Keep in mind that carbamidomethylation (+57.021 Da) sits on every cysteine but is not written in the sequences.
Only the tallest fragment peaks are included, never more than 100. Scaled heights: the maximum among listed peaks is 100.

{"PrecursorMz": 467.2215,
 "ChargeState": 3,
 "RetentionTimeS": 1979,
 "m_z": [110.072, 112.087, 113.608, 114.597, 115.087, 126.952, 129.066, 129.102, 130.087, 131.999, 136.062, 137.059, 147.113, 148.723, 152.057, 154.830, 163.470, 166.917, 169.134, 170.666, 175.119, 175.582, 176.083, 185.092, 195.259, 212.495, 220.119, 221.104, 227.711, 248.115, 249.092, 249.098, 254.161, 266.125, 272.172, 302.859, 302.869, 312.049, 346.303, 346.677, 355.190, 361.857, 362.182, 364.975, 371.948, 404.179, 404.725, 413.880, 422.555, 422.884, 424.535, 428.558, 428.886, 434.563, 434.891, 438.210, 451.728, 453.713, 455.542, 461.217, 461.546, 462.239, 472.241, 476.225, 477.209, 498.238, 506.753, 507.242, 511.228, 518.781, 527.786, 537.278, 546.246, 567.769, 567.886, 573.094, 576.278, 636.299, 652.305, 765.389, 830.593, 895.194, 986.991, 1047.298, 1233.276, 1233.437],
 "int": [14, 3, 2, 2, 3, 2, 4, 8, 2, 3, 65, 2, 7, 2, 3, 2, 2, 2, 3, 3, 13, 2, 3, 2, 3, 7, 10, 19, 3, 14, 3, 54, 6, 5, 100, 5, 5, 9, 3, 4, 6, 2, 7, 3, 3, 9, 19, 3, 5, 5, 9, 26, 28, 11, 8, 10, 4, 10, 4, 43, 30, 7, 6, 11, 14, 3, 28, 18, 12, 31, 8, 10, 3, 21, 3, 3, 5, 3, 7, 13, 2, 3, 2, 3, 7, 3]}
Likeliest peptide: QHLDVPRDS[Phospho]PR
Posterior probability: 99%
Other contenders: none
Theoretical neutral mass: 1398.6405 Da
Matched intensity: 53%
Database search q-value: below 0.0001
Fragment annotation: imm H = 110.072, imm R-NH3 = 112.087, y1 = 175.119, b2-H2O = 248.115, b2-NH3 = 249.098, y2-H2O = 254.161, b2 = 266.125, y2 = 272.172, y6-H3PO4++ = 355.190, b3-NH3 = 362.182, y6++ = 404.179, y7-H3PO4++ = 404.725, y10+++ = 424.535, precursor-H3PO4+++ = 434.563, y7++ = 453.713, precursor-H2O+++ = 461.217, precursor-NH3+++ = 461.546, y8-H3PO4++ = 462.239, b8-H2O++ = 472.241, b4-H2O = 476.225, b4-NH3 = 477.209, y8++ = 511.228, y9-H3PO4++ = 518.781, y9++ = 567.769, b5-NH3 = 576.278, y10++ = 636.299

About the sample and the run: Taxon: Homo sapiens. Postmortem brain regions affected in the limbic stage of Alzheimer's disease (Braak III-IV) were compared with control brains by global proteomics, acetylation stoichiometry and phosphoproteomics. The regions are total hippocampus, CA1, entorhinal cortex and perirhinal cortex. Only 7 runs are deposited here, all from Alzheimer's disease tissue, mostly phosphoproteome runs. Digestion was done with trypsin. Data were collected with HCD fragmentation on Q Exactive HF.